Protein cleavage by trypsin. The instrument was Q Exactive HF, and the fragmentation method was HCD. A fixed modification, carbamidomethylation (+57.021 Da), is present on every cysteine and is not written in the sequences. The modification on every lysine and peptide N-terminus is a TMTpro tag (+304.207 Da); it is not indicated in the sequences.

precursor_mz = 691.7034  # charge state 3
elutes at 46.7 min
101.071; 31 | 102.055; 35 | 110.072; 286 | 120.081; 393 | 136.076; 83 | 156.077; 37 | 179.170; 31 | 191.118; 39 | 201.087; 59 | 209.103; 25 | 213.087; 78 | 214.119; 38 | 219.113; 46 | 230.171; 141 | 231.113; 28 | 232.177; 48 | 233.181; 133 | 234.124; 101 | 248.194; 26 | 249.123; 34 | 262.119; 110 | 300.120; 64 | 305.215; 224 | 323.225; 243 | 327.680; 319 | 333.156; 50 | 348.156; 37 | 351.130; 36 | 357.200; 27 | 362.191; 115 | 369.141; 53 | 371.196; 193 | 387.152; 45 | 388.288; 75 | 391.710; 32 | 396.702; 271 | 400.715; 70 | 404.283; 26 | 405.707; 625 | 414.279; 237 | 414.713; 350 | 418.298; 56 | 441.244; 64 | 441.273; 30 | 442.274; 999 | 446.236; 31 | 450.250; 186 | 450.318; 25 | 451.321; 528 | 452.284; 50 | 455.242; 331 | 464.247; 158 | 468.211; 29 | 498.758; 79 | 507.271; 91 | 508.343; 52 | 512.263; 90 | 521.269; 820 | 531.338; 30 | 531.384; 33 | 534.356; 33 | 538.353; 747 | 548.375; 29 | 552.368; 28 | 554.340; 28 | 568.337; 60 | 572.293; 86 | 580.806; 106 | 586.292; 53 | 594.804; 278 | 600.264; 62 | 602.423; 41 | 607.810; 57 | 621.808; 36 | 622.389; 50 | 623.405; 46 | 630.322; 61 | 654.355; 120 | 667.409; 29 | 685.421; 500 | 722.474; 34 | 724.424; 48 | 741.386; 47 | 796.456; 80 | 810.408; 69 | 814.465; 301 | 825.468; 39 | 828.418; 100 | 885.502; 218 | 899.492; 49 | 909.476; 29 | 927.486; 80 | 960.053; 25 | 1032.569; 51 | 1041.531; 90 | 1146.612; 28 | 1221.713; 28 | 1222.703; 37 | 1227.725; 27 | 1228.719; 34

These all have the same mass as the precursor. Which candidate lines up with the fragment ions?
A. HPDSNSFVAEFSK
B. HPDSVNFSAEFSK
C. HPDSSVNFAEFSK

C - HPDSSVNFAEFSK.

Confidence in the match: 99%
Fragment assignments:
451.321 → y(1)
538.353 → y(2)
685.421 → y(3)
814.465 → y(4)
885.502 → y(5)
1032.569 → y(6)
1146.612 → y(7)
442.274 → b(1)
654.355 → b(3)
327.680 → b(3)++
741.386 → b(4)
371.196 → b(4)++
828.418 → b(5)
414.713 → b(5)++
927.486 → b(6)
464.247 → b(6)++
1041.531 → b(7)
521.269 → b(7)++
594.804 → b(8)++
630.322 → b(9)++
667.409 → y(3)-H2O
796.456 → y(4)-H2O
362.191 → b(4)-H2O++
810.408 → b(5)-H2O
405.707 → b(5)-H2O++
909.476 → b(6)-H2O
455.242 → b(6)-H2O++
512.263 → b(7)-H2O++
586.292 → b(8)-NH3++
621.808 → b(9)-NH3++
414.279 → a(1)
899.492 → a(6)
191.118 → internal FA-CO
201.087 → internal AE
213.087 → internal PD
214.119 → internal VN
219.113 → internal FA
234.124 → internal NF-CO
262.119 → internal NF
300.120 → internal PDS
333.156 → internal NFA
348.156 → internal FAE
387.152 → internal PDSS
600.264 → internal PDSSVN
102.055 → imm E
110.072 → imm H
120.081 → imm F
305.215 → tag ion